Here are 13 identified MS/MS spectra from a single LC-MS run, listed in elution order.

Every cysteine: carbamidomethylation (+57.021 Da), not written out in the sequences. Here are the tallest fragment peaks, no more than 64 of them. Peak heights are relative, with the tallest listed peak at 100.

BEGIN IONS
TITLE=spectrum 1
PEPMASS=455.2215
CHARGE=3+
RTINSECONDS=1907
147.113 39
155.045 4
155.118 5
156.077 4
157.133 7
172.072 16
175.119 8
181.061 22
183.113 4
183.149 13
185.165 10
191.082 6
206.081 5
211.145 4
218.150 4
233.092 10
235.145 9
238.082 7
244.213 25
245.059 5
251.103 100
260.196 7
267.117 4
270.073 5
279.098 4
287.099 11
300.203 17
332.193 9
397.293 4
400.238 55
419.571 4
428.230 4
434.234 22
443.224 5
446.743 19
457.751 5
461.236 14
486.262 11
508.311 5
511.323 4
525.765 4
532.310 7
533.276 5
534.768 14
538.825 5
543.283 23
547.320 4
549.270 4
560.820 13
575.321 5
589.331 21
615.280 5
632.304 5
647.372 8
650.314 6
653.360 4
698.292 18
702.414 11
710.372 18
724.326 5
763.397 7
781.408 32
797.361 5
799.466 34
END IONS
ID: DYNGDPIKEGGAK
Conf.: firm
Alternative assignments: none found
Elemental formula: C58H90N16O22 | Monoisotopic mass: 1362.6416 Da | Error: +0.8 ppm | Observed mass: 1362.643 Da
Labelled peaks: a2 (251.10) | y8^2 (400.24) | y1 (147.11) | y8 (799.47) | y11^2 (543.28) | y6 (589.33) | internal NG (172.07) | y5 (461.24) | y11-17^2 (534.77) | internal PI-28 (183.15) | y10^2 (486.26) | internal NGD (287.10) | y7 (702.41) | y4 (332.19) | y9^2 (457.75) | y5-18 (443.22) | internal PI (211.15) | b2 (279.10) | y2 (218.15)

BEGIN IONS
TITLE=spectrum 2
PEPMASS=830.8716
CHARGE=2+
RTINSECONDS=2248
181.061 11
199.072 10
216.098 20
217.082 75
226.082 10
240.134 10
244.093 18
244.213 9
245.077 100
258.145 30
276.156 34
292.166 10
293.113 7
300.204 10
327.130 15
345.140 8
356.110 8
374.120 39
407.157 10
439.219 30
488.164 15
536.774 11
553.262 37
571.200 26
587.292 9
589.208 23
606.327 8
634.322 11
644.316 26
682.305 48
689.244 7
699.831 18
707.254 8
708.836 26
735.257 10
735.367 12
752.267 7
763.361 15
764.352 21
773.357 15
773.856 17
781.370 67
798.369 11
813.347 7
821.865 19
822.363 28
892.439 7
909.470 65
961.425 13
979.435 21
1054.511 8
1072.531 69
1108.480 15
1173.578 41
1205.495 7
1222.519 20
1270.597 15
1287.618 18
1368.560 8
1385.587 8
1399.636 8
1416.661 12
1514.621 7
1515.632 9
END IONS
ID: DEENTYKVENYEK
Conf.: firm
Alternative assignments: none found
Elemental formula: C71H105N17O29 | Monoisotopic mass: 1659.7264 Da | Error: +1.3 ppm | Observed mass: 1659.729 Da
Labelled peaks: b2 (245.08) | a2 (217.08) | y8 (1072.53) | y6 (781.37) | y7 (909.47) | y5 (682.31) | y9 (1173.58) | b3 (374.12) | y4 (553.26) | y2 (276.16) | y2-18 (258.15) | y3 (439.22) | parent-17^2 (822.36) | y11^2 (708.84) | y10^2 (644.32) | b5-18 (571.20) | b5 (589.21) | b8 (979.44) | y6-17 (764.35) | b10 (1222.52) | internal NT (216.10) | parent-18^2 (821.87) | internal EN (244.09) | y11-18^2 (699.83) | y10 (1287.62) | y12^2 M+1 (773.86) | y12^2 (773.36) | b9 (1108.48) | internal ENT-18 (327.13) | y10-17 (1270.60) | b4 (488.16) | y6-18 (763.36) | b8-18 (961.43) | y11 (1416.66) | y8^2 (536.77) | internal EN-18 (226.08) | internal YK (292.17) | internal ENY (407.16) | b12 M+1 (1515.63) | y9^2 (587.29) | b3-18 (356.11) | y8-18 (1054.51) | y11-17 (1399.64) | b11 (1385.59) | internal ENT (345.14) | b11-17 (1368.56) | b6 (752.27) | b12 (1514.62) | y7-17 (892.44) | internal YE (293.11) | b10-17 (1205.50)

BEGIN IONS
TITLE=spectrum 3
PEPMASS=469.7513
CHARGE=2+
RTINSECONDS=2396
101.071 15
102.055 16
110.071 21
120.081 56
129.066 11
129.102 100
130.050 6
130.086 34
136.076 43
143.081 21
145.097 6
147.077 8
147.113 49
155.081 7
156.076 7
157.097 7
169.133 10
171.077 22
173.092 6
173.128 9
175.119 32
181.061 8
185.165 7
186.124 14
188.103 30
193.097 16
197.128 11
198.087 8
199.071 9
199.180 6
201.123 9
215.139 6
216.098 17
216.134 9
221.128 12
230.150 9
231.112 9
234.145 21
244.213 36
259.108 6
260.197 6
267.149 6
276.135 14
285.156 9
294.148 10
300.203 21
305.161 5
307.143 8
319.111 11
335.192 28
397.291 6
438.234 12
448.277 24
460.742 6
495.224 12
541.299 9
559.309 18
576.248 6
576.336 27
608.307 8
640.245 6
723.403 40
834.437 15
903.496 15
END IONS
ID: NTFQLTSK
Conf.: firm
Alternative assignments: none found
Elemental formula: C41H67N11O14 | Monoisotopic mass: 937.4869 Da | Error: +1.2 ppm | Observed mass: 937.488 Da
Labelled peaks: y1-18 (129.10) | F immonium (120.08) | y1 (147.11) | y6 (723.40) | y1-17 (130.09) | a2 (188.10) | y3 (335.19) | y5 (576.34) | y4 (448.28) | y2 (234.15) | y5-17 (559.31) | b2 (216.10) | Q immonium (101.07) | y2-18 (216.13) | b2-17 (199.07) | b2-18 (198.09) | parent-18^2 (460.74)

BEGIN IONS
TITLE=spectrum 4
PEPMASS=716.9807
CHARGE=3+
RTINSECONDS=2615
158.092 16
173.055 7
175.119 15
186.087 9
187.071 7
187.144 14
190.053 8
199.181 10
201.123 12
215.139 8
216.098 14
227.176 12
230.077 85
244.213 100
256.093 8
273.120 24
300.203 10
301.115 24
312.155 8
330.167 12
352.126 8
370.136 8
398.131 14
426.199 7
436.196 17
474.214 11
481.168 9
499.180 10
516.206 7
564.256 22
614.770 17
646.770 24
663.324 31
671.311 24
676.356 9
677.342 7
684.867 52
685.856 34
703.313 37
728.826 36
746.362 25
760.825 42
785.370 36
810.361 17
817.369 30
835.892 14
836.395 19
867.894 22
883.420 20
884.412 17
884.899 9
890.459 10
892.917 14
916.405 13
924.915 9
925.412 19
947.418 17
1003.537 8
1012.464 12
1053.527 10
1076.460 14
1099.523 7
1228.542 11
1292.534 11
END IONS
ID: GGDANTLDLSEEHM[+15.9949]VQCTR
Conf.: firm
Alternative assignments: none found
Elemental formula: C84H137N27O35S2 | Monoisotopic mass: 2147.9212 Da | Error: -0.4 ppm | Observed mass: 2147.920 Da
Labelled peaks: b3 (230.08) | y12^2 (760.83) | y11^2 (703.31) | y12-64^2 (728.83) | y13-64^2 (785.37) | y5 (663.32) | y13^2 (817.37) | y6-64 (746.36) | y10^2 (646.77) | b4 (301.12) | a4 (273.12) | y11-64^2 (671.31) | y14^2 (867.89) | y4 (564.26) | y7-64 (883.42) | y15^2 M+1 (925.41) | y14-64^2 M+1 (836.40) | y6 (810.36) | y3 (436.20) | y10-64^2 (614.77) | y7 (947.42) | y1-17 (158.09) | y1 (175.12) | internal NT (216.10) | y8 (1076.46) | y14-64^2 (835.89) | b5-17 (398.13) | y15-64^2 (892.92) | internal TL-28 (187.14) | y15-17^2 (916.41) | internal LS (201.12) | y8-64 (1012.46) | internal TLD (330.17) | y7^2 (474.21) | y10 (1292.53) | y10-64 (1228.54) | b6-17 (499.18) | y15^2 (924.92) | internal AN (186.09) | internal TL (215.14) | internal TLD-18 (312.16) | internal DA (187.07) | internal GD (173.06) | b6 (516.21)

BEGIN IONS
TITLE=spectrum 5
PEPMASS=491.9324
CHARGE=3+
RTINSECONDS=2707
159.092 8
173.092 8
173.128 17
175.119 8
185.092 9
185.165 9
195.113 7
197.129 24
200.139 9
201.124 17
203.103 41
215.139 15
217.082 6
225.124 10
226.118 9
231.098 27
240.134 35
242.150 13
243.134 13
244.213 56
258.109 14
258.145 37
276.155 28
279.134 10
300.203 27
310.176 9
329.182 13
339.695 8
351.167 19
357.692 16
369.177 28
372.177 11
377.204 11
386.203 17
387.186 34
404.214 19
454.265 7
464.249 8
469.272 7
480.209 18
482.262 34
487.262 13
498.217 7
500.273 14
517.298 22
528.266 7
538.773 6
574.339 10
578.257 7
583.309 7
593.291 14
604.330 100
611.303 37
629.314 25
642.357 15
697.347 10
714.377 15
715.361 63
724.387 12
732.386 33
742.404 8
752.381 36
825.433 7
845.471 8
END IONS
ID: EKELEIQSLQEK
Conf.: firm
Alternative assignments: none found
Elemental formula: C63H108N16O24 | Monoisotopic mass: 1472.7722 Da | Error: +2.1 ppm | Observed mass: 1472.775 Da
Labelled peaks: y5 (604.33) | y6-17 (715.36) | b5-18 (611.30) | b2 (258.15) | b2-18 (240.13) | b3 (387.19) | b4-18 (482.26) | y6 (732.39) | y2 (276.16) | b3-18 (369.18) | b5 (629.31) | y4 (517.30) | y3 (404.21) | y3-18 (386.20) | internal SL (201.12) | internal SL-28 (173.13) | y6-18^2 (357.69) | internal EL-28 (215.14) | y6-18 (714.38) | internal QE (258.11) | b4 (500.27) | internal EL (243.13) | internal IQ (242.15) | internal IQS (329.18) | b6-18 (724.39) | internal ELE (372.18) | internal EL-18 (225.12) | b3-18^2 (185.09) | b6 (742.40) | y7 (845.47)

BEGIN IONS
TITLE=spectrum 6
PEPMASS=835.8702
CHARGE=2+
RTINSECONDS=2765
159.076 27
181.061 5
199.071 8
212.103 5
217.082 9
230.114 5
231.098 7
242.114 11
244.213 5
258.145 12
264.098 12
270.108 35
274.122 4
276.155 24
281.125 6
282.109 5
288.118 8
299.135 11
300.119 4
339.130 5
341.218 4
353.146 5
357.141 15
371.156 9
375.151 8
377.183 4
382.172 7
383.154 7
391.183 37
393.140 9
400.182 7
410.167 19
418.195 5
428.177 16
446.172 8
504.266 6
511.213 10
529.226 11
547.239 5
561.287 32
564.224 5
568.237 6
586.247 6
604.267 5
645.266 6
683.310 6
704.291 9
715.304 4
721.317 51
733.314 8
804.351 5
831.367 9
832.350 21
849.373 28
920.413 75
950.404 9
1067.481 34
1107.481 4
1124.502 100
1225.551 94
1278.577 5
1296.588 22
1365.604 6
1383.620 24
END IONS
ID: GTESATGFAQCGIDEK
Conf.: firm
Alternative assignments: none found
Elemental formula: C68H107N19O28S | Monoisotopic mass: 1669.7254 Da | Error: +0.3 ppm | Observed mass: 1669.726 Da
Labelled peaks: y10 (1124.50) | y11 (1225.55) | y8 (920.41) | y6 (721.32) | y3 (391.18) | b3-18 (270.11) | y9 (1067.48) | y5 (561.29) | y7 (849.37) | b2 (159.08) | y13 (1383.62) | y2 (276.16) | y12 (1296.59) | y7-17 (832.35) | b5-18 (428.18) | b4-18 (357.14) | y2-18 (258.15) | b6-18 (529.23) | y7-18 (831.37) | internal ES (217.08) | y6-17 (704.29) | internal CGID (446.17) | b3 (288.12) | internal ES-18 (199.07) | b8-18 (733.31) | b4 (375.15) | internal TE (231.10) | b7-18 (586.25) | y13-18^2 (683.31) | y4 (504.27) | y13-18 (1365.60) | internal ATG-18 (212.10) | y12-18 (1278.58) | b9-18 (804.35) | b6 (547.24) | internal ATG (230.11) | y10-17 (1107.48) | internal ATGF (377.18)

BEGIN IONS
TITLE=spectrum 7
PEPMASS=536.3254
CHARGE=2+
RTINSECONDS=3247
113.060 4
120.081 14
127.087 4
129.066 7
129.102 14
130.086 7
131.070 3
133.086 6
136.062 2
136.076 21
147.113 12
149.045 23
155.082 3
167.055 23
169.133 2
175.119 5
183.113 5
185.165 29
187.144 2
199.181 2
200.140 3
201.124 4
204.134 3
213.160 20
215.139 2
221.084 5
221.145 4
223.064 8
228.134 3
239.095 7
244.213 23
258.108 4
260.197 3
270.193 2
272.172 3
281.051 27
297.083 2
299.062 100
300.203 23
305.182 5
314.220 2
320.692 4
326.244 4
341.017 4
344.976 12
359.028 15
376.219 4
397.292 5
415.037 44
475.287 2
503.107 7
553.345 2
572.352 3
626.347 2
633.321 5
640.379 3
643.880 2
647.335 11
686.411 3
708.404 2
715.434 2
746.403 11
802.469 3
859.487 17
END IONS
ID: IVLVGDVATGK
Conf.: firm
Alternative assignments: none found
Elemental formula: C48H86N12O15 | Monoisotopic mass: 1070.6336 Da | Error: +2.5 ppm | Observed mass: 1070.636 Da
Labelled peaks: a2 (185.17) | b2 (213.16) | y9 (859.49) | y1-18 (129.10) | y1 (147.11) | y8 (746.40) | y7 (647.34) | y1-17 (130.09) | y3 (305.18) | y4 (376.22) | b3 (326.24) | y2 (204.13) | y5 (475.29)

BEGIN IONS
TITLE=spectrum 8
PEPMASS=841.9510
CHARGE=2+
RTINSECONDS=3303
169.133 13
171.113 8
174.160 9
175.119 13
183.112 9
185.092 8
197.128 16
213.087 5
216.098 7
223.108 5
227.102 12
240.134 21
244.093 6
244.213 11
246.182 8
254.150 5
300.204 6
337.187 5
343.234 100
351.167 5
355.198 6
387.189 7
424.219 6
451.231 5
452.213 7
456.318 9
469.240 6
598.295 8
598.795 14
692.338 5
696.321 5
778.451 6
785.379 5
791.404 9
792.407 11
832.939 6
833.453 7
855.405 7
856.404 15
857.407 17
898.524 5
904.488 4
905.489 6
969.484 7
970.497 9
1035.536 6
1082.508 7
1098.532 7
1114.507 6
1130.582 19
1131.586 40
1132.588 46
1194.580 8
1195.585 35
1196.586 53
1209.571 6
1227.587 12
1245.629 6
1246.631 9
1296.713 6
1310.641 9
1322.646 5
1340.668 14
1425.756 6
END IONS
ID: EKEGQNVDDVLIPVK
Conf.: firm
Alternative assignments: none found
Elemental formula: C73H123N19O26 | Monoisotopic mass: 1681.8887 Da | Error: -0.7 ppm | Observed mass: 1681.887 Da
Labelled peaks: y3 (343.23) | b2-18 (240.13) | b12 (1340.67) | b11 (1227.59) | y4 (456.32) | y2 (246.18) | b3 (387.19) | y12 (1296.71) | parent-18^2 (832.94) | b10 (1114.51) | y13 (1425.76) | b11-18 (1209.57) | b12-18 (1322.65) | y8 (898.52) | b7 (785.38)

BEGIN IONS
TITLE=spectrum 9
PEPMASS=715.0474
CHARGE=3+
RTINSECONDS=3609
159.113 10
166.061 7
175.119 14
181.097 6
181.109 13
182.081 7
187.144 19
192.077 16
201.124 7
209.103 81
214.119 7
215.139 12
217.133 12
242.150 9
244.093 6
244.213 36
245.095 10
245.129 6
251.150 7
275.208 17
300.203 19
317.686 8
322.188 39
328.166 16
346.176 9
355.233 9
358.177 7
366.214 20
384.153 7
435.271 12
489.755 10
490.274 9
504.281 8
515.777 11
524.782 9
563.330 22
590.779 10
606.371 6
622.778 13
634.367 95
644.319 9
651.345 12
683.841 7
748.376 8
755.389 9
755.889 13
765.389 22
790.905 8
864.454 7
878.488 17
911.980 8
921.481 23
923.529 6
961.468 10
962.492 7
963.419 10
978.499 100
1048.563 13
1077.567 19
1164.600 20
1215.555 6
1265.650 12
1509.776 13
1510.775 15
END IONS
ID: AHIIQAPFTSVGGVNFNDKK
Conf.: firm
Alternative assignments: none found
Elemental formula: C97H151N27O28 | Monoisotopic mass: 2142.1222 Da | Error: -0.8 ppm | Observed mass: 2142.120 Da
Labelled peaks: y9 (978.50) | b6 (634.37) | b2 (209.10) | b3 (322.19) | y8 (921.48) | b5 (563.33) | y6 (765.39) | y11 (1164.60) | b7^2 (366.21) | y10 (1077.57) | b8 (878.49) | y2 (275.21) | internal PFT-18 (328.17) | y14 M+1 (1510.78) | a2 (181.11) | y14 (1509.78) | y14^2 M+1 (755.89) | b10-18 (1048.56) | y12 (1265.65) | y5 (651.35) | b4 (435.27) | internal PF-28 (217.13) | y9-17 (961.47) | y9^2 (489.76) | y14^2 (755.39) | internal PFT (346.18) | internal IIQ (355.23) | b10-18^2 (524.78) | b9^2 (490.27) | internal IQ (242.15) | y15^2 (790.91) | b6^2 (317.69) | y4 (504.28) | y7 (864.45) | internal VN (214.12) | internal HI (251.15) | a6 (606.37) | internal PF (245.13)

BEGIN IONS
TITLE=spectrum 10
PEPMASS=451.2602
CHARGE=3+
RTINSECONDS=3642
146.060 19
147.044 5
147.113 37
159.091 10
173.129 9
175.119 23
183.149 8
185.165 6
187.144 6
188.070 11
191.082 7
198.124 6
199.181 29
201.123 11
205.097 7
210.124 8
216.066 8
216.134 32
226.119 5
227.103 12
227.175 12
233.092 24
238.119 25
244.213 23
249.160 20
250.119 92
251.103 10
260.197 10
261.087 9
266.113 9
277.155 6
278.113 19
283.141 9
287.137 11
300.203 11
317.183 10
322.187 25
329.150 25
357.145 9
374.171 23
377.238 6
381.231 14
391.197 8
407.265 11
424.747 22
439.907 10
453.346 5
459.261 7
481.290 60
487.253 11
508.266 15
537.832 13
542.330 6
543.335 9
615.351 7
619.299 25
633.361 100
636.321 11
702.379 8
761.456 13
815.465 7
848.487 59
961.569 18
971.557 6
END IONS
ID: NYILSKPEFLK
Conf.: firm
Alternative assignments: none found
Elemental formula: C65H102N14O17 | Monoisotopic mass: 1350.7547 Da | Error: +3.0 ppm | Observed mass: 1350.759 Da
Labelled peaks: y5 (633.36) | a2 (250.12) | y8^2 (481.29) | y7 (848.49) | y1 (147.11) | internal SK (216.13) | internal IL-28 (199.18) | b3-17 (374.17) | y7^2 (424.75) | internal YI-28 (249.16) | b2 (278.11) | y8 (961.57) | y6^2 (381.23) | y6 (761.46) | y9^2 (537.83) | internal PE (227.10) | internal IL (227.18) | b4-17 (487.25) | y3 (407.27) | internal LS (201.12) | y5^2 (317.18) | y2 (260.20) | internal LS-28 (173.13) | b2-17 (261.09) | b6-17 (702.38) | b3 (391.20) | y5-18 (615.35) | internal YI (277.16) | internal SK-18 (198.12)

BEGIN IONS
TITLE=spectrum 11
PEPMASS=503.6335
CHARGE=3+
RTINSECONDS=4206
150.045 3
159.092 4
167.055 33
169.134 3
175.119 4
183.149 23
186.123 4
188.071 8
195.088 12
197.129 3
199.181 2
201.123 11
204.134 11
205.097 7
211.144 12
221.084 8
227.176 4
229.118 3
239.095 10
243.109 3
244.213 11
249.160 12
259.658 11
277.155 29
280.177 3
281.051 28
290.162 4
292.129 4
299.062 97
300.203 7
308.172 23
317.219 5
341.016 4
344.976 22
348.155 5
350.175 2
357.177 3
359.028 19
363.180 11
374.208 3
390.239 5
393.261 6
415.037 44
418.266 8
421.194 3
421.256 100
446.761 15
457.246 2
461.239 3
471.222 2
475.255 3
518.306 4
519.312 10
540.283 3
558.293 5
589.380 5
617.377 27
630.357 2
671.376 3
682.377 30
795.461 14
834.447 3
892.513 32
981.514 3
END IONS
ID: HGIIPVPLYTTLGK
Conf.: firm
Alternative assignments: none found
Elemental formula: C72H117N17O18 | Monoisotopic mass: 1507.8762 Da | Error: +1.6 ppm | Observed mass: 1507.879 Da
Labelled peaks: b4 (421.26) | y8 (892.51) | y6 (682.38) | b6 (617.38) | b3 (308.17) | y8^2 (446.76) | y7 (795.46) | b2 (195.09) | y4-17^2 (201.12) | b5^2 (259.66) | y2 (204.13) | y5 (519.31) | y4 (418.27) | a4 (393.26) | y3 (317.22) | a6 (589.38) | b5 (518.31) | y2-18 (186.12) | b3-18 (290.16) | internal PLY (374.21) | internal PVPLYT (671.38) | internal PLYT (475.26) | a3 (280.18)

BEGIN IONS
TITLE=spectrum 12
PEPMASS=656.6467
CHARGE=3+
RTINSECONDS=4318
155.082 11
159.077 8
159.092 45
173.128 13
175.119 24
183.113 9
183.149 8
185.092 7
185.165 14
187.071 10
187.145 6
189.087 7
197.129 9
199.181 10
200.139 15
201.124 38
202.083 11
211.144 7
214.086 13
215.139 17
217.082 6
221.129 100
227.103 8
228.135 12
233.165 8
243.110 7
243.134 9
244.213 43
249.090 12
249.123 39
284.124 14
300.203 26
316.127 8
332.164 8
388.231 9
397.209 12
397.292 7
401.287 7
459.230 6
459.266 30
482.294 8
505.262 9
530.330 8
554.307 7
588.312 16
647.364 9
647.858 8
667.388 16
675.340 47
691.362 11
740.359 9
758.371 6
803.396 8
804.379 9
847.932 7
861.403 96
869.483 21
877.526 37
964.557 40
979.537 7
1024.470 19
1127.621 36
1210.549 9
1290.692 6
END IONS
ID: GPELLTM[+15.9949]WYGESEANVR
Conf.: firm
Alternative assignments: none found
Elemental formula: C86H130N22O29S | Monoisotopic mass: 1966.9095 Da | Error: +4.5 ppm | Observed mass: 1966.918 Da
Labelled peaks: y8 (861.40) | y6 (675.34) | W immonium (159.09) | y4 (459.27) | y1 (175.12) | y9 (1024.47) | y5 (588.31) | b3 (284.12) | b4 (397.21) | b2 (155.08) | y7 (804.38) | y3 (388.23) | y10 (1210.55) | b7-18 (740.36) | b7 (758.37)

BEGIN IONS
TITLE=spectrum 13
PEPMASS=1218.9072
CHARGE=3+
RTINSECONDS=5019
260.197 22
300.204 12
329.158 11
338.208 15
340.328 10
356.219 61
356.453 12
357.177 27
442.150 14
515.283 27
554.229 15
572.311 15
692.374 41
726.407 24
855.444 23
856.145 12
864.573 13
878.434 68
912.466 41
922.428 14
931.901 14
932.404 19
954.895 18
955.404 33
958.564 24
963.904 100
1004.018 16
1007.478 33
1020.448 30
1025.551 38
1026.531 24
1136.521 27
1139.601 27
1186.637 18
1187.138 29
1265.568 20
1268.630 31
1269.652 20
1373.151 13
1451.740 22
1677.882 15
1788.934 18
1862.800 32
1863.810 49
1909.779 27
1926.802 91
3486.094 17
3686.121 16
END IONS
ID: EIIIQEEGINELSFLPSSNEM[+15.9949]EEEGEGNNFIK
Conf.: good
Alternative assignments: none found
Elemental formula: C157H244N38O60S | Monoisotopic mass: 3653.6931 Da | Error: +1.8 ppm | Observed mass: 3653.700 Da
Labelled peaks: y17^2 (963.90) | y17 (1926.80) | y8 (878.43) | b3 (356.22) | y17-64 M+1 (1863.81) | b8 (912.47) | y6 (692.37) | b9 (1025.55) | y17-18^2 M+1 (955.40) | y9 (1007.48) | y17-64 (1862.80) | b11 (1268.63) | y18^2 (1020.45) | y10 (1136.52) | y17-17 (1909.78) | b10 (1139.60) | internal INE (357.18) | b6 (726.41) | b7 (855.44) | b13-17 (1451.74) | y2 (260.20) | y11 (1265.57) | y17-64^2 M+1 (932.40) | y17-18^2 (954.90) | b3-18 (338.21) | y17-64^2 (931.90)

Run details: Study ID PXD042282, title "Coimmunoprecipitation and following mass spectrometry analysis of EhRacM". The sample was taken from Entamoeba histolytica HM-1:IMSS. Sample details: strain: HM-1:IMSS; material: trophozoites; genotype: HA-EhRacM overexpression; treatment: DSP crosslinking; medium: BIS medium; extract: anti-HA co-immunoprecipitation eluate. Digestion protease: trypsin. Acquisition instrument: Orbitrap Fusion Lumos.